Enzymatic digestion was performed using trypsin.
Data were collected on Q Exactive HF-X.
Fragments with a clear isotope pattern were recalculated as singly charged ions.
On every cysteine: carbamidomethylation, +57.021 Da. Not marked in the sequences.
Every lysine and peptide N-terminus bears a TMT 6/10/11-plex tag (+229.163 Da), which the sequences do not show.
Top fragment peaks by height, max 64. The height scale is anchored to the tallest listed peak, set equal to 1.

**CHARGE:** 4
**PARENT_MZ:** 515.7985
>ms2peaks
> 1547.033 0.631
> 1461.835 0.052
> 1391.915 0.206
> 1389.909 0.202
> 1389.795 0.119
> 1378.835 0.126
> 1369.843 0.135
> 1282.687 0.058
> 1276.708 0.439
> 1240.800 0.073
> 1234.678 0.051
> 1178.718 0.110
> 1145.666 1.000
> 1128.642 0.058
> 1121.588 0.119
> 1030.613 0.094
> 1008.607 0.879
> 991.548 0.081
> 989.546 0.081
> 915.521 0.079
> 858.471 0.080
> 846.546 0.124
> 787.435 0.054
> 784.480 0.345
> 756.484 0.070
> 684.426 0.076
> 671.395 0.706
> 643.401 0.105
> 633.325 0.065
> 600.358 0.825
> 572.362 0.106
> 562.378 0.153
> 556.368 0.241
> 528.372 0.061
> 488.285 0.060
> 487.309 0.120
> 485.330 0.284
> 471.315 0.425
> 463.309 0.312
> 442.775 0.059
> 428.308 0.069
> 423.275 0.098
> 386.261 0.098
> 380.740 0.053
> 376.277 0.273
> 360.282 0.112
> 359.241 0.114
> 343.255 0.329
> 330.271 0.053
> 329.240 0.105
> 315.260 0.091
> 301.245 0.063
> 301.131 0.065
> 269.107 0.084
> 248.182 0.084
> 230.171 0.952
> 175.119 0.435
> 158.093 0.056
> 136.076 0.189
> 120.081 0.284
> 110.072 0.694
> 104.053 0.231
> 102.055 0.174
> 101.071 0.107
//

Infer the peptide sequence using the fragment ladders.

Precursor m/z 515.7985 at 4+ works out to 2059.165 Da neutral mass.

y series, C-terminal residue first, counted from water plus a proton (19.018):
y1 175.119: +156.101 = R
y3 359.241: +184.122 = a gap, perhaps A + L/I
y4 488.285: +129.044 = E
y6 1008.607: +520.322 = a gap, perhaps K(+229.16) + Y
y7 1145.666: +137.059 = H
y8 1276.708: +131.042 = M
y9 1389.795: +113.087 = L/I
Gap between the last y ion and the whole peptide (MH+): 670.38 = a gap, left open

b series (read from the N-terminus; start 1.007, a proton):
b1 343.255: +342.248 = L/I with the terminal +229.16
b2 471.315: +128.060 = Q
b3 600.358: +129.043 = E
b4 671.395: +71.037 = A
b5 784.480: +113.085 = L/I
b6 915.521: +131.041 = M

These singly charged ions give only part of the sequence: LQEALMH<520.322>E<184.122>R. Leu and Ile weigh the same, so both are written L.

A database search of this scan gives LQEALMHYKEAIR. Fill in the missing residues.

YK(tmt) accounts for the 520.322 gap (calc. 520.321).
AI accounts for the 184.122 gap (calc. 184.121).
Total: 2059.165 Da calculated, 2059.165 Da from the precursor.

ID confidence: almost certain
Peak assignments: 175.119 y1; 359.241 y3; 488.285 y4; 423.275 y5++; 1008.607 y6; 1145.666 y7; 1276.708 y8; 1389.795 y9; 343.255 b1; 471.315 b2; 600.358 b3; 671.395 b4; 784.480 b5; 915.521 b6; 158.093 y1-NH3; 1128.642 y7-NH3; 315.260 a1; 572.362 a3; 643.401 a4; 756.484 a5; 269.107 internal-MH; 301.131 internal-HY; 487.309 internal-KE; 787.435 internal-HYKE; 101.071 Imm-Q; 102.055 Imm-E; 104.053 Imm-M; 110.072 Imm-H; 136.076 Imm-Y; 230.171 intact tag